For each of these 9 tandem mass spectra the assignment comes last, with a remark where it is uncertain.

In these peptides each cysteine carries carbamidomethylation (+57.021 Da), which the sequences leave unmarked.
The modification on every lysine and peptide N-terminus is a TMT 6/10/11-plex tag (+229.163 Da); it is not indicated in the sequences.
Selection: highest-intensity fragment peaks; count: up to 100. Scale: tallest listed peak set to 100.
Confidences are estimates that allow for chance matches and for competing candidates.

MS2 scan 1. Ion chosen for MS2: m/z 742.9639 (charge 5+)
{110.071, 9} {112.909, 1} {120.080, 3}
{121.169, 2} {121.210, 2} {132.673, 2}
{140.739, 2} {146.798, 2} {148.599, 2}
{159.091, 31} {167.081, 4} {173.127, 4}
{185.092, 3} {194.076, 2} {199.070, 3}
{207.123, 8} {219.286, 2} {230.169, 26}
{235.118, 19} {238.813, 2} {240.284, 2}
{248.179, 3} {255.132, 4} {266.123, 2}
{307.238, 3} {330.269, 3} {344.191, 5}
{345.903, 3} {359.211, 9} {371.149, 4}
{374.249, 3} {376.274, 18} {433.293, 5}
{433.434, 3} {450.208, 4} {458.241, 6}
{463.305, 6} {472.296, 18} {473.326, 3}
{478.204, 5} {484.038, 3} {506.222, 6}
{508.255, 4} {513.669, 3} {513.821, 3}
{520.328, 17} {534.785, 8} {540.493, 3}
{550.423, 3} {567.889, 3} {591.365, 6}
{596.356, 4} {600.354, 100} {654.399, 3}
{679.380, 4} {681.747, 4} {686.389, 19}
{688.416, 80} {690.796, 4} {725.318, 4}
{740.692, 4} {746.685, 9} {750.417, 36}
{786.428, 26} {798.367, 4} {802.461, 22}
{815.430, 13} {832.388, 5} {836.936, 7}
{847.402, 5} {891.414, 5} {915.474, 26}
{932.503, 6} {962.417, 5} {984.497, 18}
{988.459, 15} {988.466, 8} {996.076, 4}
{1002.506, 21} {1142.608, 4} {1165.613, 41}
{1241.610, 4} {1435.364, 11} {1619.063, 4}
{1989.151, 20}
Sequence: EIQWESLTTSAAEGAHPS[+79.9663]PLMPHENPASGK
Chance of being right: 0.95
Neutral mass: 3709.783 Da
Matched peaks: {"110.071": "Imm-H", "159.091": "Imm-W", "207.123": "int HP-CO", "230.169": "cleaved tag", "235.118": "int HP", "266.123": "int GAH", "359.211": "b1", "376.274": "y1", "433.293": "y2", "472.296": "b2", "478.204": "int PHEN", "520.328": "y3", "534.785": "y8²⁺", "591.365": "y4", "600.354": "b3", "688.416": "y5", "786.428": "b4", "802.461": "y6", "832.388": "y22³⁺", "836.936": "y14-H3PO4²⁺", "915.474": "b5", "984.497": "b6-H2O", "1002.506": "b6", "1165.613": "y9"}

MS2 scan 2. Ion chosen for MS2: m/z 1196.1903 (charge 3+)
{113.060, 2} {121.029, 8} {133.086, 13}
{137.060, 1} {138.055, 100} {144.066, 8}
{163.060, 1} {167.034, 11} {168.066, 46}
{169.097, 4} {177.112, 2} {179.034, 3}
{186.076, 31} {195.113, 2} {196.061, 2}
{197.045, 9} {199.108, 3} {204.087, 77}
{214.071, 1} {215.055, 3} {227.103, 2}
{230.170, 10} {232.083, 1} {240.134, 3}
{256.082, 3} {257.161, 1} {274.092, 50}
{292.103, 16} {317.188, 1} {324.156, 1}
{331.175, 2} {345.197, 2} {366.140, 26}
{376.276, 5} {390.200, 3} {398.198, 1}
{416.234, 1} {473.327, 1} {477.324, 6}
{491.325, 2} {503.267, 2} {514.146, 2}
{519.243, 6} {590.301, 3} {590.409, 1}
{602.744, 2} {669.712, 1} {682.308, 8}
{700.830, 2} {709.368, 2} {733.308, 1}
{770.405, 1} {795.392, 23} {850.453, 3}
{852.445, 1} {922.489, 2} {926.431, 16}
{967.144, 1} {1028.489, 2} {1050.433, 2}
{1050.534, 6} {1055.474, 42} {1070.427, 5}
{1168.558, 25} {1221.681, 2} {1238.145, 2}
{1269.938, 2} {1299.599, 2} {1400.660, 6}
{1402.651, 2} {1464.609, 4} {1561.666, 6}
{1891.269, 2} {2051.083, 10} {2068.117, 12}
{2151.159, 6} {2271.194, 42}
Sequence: CEYLMELMTPAACPEPPPEAPTEDDHDEL
Chance of being right: 0.90
Neutral mass: 3585.549 Da
Matched peaks: {"230.170": "cleaved tag", "240.134": "int PAA", "324.156": "int PEP", "390.200": "b1", "519.243": "b2", "682.308": "b3", "795.392": "b4", "926.431": "b5", "1055.474": "b6", "1070.427": "y9", "1168.558": "b7", "1299.599": "b8", "1464.609": "y13", "1561.666": "y14"}

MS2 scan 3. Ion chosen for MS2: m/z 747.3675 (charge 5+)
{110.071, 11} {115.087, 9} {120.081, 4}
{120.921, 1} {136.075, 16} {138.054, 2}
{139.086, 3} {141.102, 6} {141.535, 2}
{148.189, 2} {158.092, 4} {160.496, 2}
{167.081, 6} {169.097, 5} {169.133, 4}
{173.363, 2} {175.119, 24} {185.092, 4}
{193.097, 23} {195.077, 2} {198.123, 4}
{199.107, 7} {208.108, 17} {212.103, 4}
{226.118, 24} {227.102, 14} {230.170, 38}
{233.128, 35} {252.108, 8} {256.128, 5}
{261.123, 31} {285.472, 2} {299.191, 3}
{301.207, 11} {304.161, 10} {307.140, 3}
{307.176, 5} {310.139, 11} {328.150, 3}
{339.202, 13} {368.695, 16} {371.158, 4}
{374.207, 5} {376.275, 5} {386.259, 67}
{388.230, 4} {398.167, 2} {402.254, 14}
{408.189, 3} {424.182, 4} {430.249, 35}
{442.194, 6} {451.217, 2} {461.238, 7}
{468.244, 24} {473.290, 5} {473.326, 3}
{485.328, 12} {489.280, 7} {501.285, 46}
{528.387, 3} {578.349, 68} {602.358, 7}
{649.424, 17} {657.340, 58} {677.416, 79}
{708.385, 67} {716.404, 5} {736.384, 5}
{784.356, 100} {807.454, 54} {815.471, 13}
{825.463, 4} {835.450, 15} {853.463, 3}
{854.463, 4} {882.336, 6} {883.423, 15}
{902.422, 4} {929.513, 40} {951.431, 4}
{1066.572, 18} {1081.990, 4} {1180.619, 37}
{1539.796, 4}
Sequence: AEASS[+79.9663]PVPYLSPETNPASSTSAVNHNVNLTNVR
Chance of being right: 0.70
Could also be: AEAS[+79.9663]SPVPYLSPETNPASSTSAVNHNVNLTNVR (0.20)
The doubt is over which residue is modified.
Neutral mass: 3731.801 Da
Matched peaks (best match): {"110.071": "Imm-H", "136.075": "Imm-Y", "158.092": "y1-NH3", "175.119": "y1", "230.170": "cleaved tag", "256.128": "int PAS", "301.207": "b1", "310.139": "int PET-H2O", "328.150": "int PET", "374.207": "int PYL", "388.230": "y3", "402.254": "a2", "430.249": "b2", "442.194": "int PETN", "461.238": "int PYLS", "473.290": "a3", "489.280": "y4", "501.285": "b3", "602.358": "y5", "657.340": "b5-H3PO4", "716.404": "y6", "815.471": "y7", "853.463": "b7-H3PO4", "929.513": "y8", "951.431": "b7", "1066.572": "y9", "1180.619": "y10", "1539.796": "b13-H3PO4"}

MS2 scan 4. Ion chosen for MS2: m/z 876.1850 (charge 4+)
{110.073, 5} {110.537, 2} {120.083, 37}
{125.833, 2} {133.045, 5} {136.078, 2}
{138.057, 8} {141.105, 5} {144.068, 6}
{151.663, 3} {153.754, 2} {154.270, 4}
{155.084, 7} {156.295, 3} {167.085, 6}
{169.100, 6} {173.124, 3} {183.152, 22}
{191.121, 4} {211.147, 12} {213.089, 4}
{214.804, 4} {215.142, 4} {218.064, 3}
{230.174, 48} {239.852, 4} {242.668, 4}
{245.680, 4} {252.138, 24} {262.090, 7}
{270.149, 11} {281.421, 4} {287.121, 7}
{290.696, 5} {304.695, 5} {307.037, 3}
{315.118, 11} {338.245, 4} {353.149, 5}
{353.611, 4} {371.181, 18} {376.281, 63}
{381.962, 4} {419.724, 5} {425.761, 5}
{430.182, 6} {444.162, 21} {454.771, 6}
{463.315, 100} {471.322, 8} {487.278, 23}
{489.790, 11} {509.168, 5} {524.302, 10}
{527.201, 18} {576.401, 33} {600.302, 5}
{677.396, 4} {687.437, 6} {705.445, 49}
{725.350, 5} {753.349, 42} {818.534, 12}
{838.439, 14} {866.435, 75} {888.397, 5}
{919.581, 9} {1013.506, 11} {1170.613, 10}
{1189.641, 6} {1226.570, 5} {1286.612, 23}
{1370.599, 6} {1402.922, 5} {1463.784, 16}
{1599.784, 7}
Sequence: SST[+79.9663]PAIFASDPATCPIIPGCETTIEISK
Chance of being right: 0.65
Could also be: SS[+79.9663]TPAIFASDPATCPIIPGCETTIEISK (0.20)
The doubt is over which residue is modified.
Neutral mass: 3500.711 Da
Matched peaks (best match): {"120.083": "Imm-F", "133.045": "Imm-C(cam)", "141.105": "int PA-CO", "155.084": "int PG", "169.100": "int PA", "183.152": "int PI-CO", "211.147": "int PI", "213.089": "int DP", "215.142": "int TI", "218.064": "int GC", "230.174": "cleaved tag", "252.138": "int PAT-H2O", "262.090": "int TC", "270.149": "int PAT", "315.118": "int PGC", "371.181": "int CPI", "376.281": "y1", "430.182": "int PATC", "444.162": "int PGCE", "463.315": "y2", "487.278": "b3-H3PO4", "576.401": "y3", "687.437": "y4-H2O", "705.445": "y4", "725.350": "a5", "753.349": "b5", "818.534": "y5", "838.439": "a6", "866.435": "b6", "919.581": "y6", "1013.506": "b7", "1286.612": "b10", "1463.784": "y11"}

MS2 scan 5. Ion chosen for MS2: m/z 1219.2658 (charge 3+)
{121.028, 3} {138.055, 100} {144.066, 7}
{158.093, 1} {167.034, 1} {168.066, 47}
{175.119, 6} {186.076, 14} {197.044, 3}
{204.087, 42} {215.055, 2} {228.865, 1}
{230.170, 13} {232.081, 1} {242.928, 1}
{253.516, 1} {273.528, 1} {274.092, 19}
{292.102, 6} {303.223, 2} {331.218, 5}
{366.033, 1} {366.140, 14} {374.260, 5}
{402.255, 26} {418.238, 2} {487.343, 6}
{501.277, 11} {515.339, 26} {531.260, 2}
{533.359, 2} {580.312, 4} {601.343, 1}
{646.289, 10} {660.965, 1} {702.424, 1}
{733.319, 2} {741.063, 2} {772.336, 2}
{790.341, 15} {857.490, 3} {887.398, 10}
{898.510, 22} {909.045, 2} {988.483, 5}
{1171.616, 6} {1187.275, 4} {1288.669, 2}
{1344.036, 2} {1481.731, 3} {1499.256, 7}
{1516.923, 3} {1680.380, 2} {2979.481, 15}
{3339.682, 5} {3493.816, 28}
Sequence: TALPTSGSSAGELELLAGEVPARS[+79.9663]PGAFDM[+15.9949]SGVR
Chance of being right: 0.55
Neutral mass: 3654.776 Da
Matched peaks: {"158.093": "y1-NH3", "175.119": "y1", "230.170": "cleaved tag", "303.223": "a1", "331.218": "b1", "374.260": "a2", "402.255": "b2", "418.238": "y4", "487.343": "a3", "501.277": "y5-CH4SO", "515.339": "b3", "772.336": "y14²⁺", "857.490": "b7", "988.483": "y10-CH4SO", "1288.669": "b12"}

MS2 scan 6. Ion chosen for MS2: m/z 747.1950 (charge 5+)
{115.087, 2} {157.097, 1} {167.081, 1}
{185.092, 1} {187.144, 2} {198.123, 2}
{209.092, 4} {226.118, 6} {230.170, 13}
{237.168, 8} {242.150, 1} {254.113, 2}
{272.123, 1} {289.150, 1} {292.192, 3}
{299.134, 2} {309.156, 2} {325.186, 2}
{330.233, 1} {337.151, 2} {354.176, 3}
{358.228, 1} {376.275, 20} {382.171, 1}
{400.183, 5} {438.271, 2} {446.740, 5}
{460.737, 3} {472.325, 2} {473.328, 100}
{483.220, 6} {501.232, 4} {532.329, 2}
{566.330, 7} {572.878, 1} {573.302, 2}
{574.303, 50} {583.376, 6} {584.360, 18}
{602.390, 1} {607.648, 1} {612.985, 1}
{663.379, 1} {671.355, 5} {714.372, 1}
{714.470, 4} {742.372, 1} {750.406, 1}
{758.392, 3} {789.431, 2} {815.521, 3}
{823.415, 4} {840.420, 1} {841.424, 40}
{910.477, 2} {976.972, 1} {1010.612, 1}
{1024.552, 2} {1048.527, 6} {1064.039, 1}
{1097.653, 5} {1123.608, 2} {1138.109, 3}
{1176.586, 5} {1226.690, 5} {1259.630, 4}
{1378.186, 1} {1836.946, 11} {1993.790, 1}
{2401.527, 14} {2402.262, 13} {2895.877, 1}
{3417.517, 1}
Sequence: QTDPST[+79.9663]PQQESSKPLGGIQPSSQTIQPK
Chance of being right: 0.75
Could also be: QTDPSTPQQES[+79.9663]SKPLGGIQPSSQTIQPK (0.05); QTDPSTPQQESS[+79.9663]KPLGGIQPSSQTIQPK (0.05)
The doubt is over which residue is modified.
Neutral mass: 3730.939 Da
Matched peaks (best match): {"157.097": "int PS-CO", "167.081": "int PS-H2O", "185.092": "int PS", "198.123": "int PQ-CO", "226.118": "int PQ", "230.170": "cleaved tag", "237.168": "y2²⁺", "242.150": "int IQ", "254.113": "int PSS-H2O", "272.123": "int PSS", "325.186": "int PLGG", "330.233": "a1", "354.176": "int PQQ", "358.228": "b1", "376.275": "y1", "400.183": "int QPSS", "438.271": "int PLGGI", "473.328": "y2", "483.220": "int PQQE", "501.232": "int PSSQT", "532.329": "int SSK", "566.330": "int PLGGIQ", "574.303": "b3", "583.376": "y3-H2O", "584.360": "y3-NH3", "671.355": "b4", "714.470": "y4", "758.392": "b5", "815.521": "y5", "841.424": "b6-H3PO4", "976.972": "b13²⁺", "1259.630": "b19²⁺"}

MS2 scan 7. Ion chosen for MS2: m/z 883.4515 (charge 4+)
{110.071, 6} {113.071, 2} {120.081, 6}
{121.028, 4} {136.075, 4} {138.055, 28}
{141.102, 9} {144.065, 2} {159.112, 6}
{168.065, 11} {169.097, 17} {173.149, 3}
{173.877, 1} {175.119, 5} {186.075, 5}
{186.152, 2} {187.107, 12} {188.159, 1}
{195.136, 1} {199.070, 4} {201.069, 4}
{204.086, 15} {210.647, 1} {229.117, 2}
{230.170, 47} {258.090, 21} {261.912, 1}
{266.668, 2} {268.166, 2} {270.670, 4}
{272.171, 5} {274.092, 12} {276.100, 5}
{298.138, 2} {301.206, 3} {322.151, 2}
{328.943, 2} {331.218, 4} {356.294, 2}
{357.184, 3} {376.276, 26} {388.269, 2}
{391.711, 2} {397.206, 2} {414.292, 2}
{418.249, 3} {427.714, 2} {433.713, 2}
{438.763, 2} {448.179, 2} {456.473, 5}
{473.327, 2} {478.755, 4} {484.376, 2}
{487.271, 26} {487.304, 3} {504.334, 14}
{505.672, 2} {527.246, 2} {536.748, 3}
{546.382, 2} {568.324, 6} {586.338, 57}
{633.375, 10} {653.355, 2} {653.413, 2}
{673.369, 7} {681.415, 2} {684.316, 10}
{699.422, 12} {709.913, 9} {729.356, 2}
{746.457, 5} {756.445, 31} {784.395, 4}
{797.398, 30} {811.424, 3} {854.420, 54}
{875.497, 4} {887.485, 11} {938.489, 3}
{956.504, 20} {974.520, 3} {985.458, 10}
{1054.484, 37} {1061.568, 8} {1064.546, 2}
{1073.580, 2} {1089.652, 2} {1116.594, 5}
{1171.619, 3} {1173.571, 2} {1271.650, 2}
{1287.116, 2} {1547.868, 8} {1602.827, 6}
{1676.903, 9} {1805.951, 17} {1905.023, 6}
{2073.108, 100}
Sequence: TSS[+79.9663]VLGMSVESAPAVEEEKGEELEQK
Chance of being right: 0.95
Neutral mass: 3529.777 Da
Matched peaks: {"141.102": "int AP-CO", "159.112": "int SV-CO", "169.097": "int AP", "187.107": "int SV", "229.117": "int VE", "230.170": "cleaved tag", "258.090": "int GMS-H2O", "268.166": "int PAV", "276.100": "int GMS", "331.218": "b1", "376.276": "y1", "397.206": "int PAVE", "418.249": "b2", "487.271": "b3-H3PO4", "487.304": "y2-NH3", "504.334": "y2", "586.338": "b4-H3PO4", "633.375": "y3", "673.369": "int EEKG", "684.316": "b4", "699.422": "b5-H3PO4", "709.913": "y8²⁺", "746.457": "y4", "756.445": "b6-H3PO4", "797.398": "b5", "854.420": "b6", "875.497": "y5", "887.485": "b7-H3PO4", "974.520": "b8-H3PO4", "985.458": "b7", "1054.484": "b8-H2O", "1061.568": "y7", "1073.580": "b9-H3PO4", "1171.619": "y17-H2O²⁺", "1547.868": "y9", "1676.903": "y10", "1805.951": "y11", "1905.023": "y12", "2073.108": "y14"}

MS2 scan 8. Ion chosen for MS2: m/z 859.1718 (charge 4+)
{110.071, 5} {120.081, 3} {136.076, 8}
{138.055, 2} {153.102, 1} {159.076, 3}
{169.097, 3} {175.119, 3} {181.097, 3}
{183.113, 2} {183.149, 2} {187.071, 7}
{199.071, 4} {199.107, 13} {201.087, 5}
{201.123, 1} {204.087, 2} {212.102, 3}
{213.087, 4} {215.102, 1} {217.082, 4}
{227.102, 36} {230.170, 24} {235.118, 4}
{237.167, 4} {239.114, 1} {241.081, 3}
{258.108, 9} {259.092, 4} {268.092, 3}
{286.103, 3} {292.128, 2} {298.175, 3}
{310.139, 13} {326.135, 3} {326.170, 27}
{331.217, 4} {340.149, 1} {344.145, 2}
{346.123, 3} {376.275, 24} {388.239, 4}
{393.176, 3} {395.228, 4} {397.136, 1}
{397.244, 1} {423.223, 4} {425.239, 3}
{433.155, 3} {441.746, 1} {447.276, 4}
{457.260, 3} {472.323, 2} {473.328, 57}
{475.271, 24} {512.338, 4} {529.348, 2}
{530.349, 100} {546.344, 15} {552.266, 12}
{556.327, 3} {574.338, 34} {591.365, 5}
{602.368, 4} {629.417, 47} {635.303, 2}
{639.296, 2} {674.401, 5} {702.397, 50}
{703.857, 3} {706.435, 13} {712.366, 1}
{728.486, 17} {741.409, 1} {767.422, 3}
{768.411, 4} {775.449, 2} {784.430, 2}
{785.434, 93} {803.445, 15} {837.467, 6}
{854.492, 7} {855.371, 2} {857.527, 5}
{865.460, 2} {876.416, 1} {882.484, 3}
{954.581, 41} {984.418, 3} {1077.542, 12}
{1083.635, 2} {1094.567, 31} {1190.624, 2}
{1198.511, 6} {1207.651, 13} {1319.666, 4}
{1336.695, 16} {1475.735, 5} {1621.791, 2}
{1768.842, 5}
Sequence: TGSVQT[+79.9663]PPDLESSEEVDAAEGAPEVVGPK
Chance of being right: 0.99
Neutral mass: 3432.658 Da
Matched peaks: {"159.076": "int DA-CO", "169.097": "int AP", "187.071": "int DA", "199.071": "int ES-H2O", "199.107": "int PE-CO", "201.087": "int AE", "213.087": "int PD", "215.102": "int VD", "217.082": "int ES", "227.102": "int PE", "230.170": "cleaved tag", "237.167": "y2²⁺", "241.081": "int EE-H2O", "258.108": "int DAA", "259.092": "int EE", "310.139": "int PPD", "326.135": "int EVD-H2O", "326.170": "int PDL", "331.217": "b1", "344.145": "int EVD", "346.123": "int SEE", "376.275": "y1", "388.239": "b2", "423.223": "int PPDL", "425.239": "int PEVV", "433.155": "int ESSE", "447.276": "a3", "457.260": "b3-H2O", "473.328": "y2", "475.271": "b3", "512.338": "y3-H2O", "530.349": "y3", "546.344": "a4", "552.266": "int PPDLE", "556.327": "b4-H2O", "574.338": "b4", "629.417": "y4", "639.296": "int PPDLES", "674.401": "a5", "702.397": "b5", "728.486": "y5", "784.430": "y14²⁺", "785.434": "b6-H3PO4", "857.527": "y6", "882.484": "b7-H3PO4", "954.581": "y7", "1094.567": "b9-H3PO4", "1207.651": "b10-H3PO4", "1336.695": "b11-H3PO4", "1768.842": "b15-H3PO4"}

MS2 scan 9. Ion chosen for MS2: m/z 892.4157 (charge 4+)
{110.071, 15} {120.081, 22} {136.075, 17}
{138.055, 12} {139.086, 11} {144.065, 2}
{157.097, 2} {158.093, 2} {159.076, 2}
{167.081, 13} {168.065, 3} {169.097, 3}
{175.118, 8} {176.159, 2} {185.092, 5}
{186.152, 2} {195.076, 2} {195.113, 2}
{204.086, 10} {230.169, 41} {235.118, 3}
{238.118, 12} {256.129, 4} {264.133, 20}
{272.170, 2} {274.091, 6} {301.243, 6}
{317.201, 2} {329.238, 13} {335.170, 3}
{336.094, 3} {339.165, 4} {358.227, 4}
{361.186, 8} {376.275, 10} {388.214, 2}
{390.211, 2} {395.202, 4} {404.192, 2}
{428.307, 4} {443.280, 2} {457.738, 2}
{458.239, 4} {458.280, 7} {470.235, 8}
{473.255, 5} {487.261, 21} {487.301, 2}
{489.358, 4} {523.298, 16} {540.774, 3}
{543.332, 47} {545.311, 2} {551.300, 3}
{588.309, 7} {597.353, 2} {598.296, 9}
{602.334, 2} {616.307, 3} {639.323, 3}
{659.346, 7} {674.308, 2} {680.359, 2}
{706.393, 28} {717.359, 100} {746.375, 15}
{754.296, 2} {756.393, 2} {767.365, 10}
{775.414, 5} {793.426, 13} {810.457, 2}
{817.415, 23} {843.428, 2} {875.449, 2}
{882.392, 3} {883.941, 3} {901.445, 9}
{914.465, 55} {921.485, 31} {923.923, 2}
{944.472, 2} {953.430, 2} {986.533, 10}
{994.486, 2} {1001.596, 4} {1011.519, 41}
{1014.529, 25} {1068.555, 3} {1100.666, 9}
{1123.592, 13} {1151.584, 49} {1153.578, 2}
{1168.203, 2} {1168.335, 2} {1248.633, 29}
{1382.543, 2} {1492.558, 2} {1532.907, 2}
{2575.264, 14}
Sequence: VESGDPSLHPPPS[+79.9663]PGTPSATPAS[+79.9663]PPASATPSQR
Chance of being right: 0.70
Could also be: VESGDPSLHPPPSPGT[+79.9663]PSATPAS[+79.9663]PPASATPSQR (0.10); VESGDPSLHPPPSPGTPSAT[+79.9663]PAS[+79.9663]PPASATPSQR (0.05); VESGDPSLHPPPS[+79.9663]PGTPSAT[+79.9663]PASPPASATPSQR (0.05)
The doubt is over which residue is modified.
Neutral mass: 3565.634 Da
Matched peaks (best match): {"110.071": "Imm-H", "157.097": "int PS-CO", "158.093": "y1-NH3", "159.076": "int GT", "167.081": "int PS-H2O", "169.097": "int PA", "175.118": "y1", "185.092": "int PS", "195.113": "int PP", "230.169": "cleaved tag", "235.118": "int HP", "238.118": "int PGT-H2O", "256.129": "int PGT", "301.243": "a1", "329.238": "b1", "336.094": "int PAS[+79.9663]", "390.211": "y3", "457.738": "y9²⁺", "458.280": "b2", "470.235": "y4-NH3", "487.261": "y4", "540.774": "y11-H3PO4²⁺", "545.311": "b3", "588.309": "y5", "602.334": "b4", "659.346": "y6", "717.359": "b5", "746.375": "y7", "756.393": "b13-H3PO4²⁺", "817.415": "y8", "883.941": "b16-H3PO4²⁺", "901.445": "b7", "914.465": "y9", "923.923": "b16-H2O²⁺", "986.533": "a8", "994.486": "y10-NH3", "1011.519": "y10", "1014.529": "b8", "1123.592": "a9", "1151.584": "b9", "1248.633": "b10"}

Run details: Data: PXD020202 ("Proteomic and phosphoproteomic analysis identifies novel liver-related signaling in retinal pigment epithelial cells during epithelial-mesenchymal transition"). Sampled organism(s): Homo sapiens. The proteins were cleaved with trypsin. Instrument = Q Exactive. The software merged each recognised isotope cluster into one peak at charge 1.